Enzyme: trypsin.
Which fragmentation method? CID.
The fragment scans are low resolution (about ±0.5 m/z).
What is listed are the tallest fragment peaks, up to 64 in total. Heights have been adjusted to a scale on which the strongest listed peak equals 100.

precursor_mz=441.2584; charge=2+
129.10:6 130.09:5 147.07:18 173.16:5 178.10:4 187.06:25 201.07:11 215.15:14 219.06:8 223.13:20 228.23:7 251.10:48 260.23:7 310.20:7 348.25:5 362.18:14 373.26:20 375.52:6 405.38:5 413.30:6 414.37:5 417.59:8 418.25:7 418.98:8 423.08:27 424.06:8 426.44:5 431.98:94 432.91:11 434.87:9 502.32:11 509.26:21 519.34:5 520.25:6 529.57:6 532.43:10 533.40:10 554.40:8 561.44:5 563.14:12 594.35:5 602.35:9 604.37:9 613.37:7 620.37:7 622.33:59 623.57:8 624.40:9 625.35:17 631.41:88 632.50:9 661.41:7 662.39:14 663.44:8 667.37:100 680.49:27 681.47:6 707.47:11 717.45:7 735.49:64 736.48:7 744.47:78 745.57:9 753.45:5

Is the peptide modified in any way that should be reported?
Nope.

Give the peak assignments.
mz,ion
431.98,parent-H2O^2
631.41,y5
744.47,y6
735.49,b6
622.33,b5
251.10,b2
509.26,b4
373.26,y3
223.13,a2
147.07,y1
362.18,b3-H2O
502.32,y4
745.57,y6 M+1
632.50,y5 M+1
604.37,b5-H2O
717.45,b6-H2O
736.48,b6 M+1
613.37,y5-H2O
260.23,y2
129.10,y1-H2O
594.35,a5

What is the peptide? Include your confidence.
HLEELLK (very strong)

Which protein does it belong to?
Glyoxal reductase (yvgN, O32210), residues 147 to 153.

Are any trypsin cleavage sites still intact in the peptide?
No.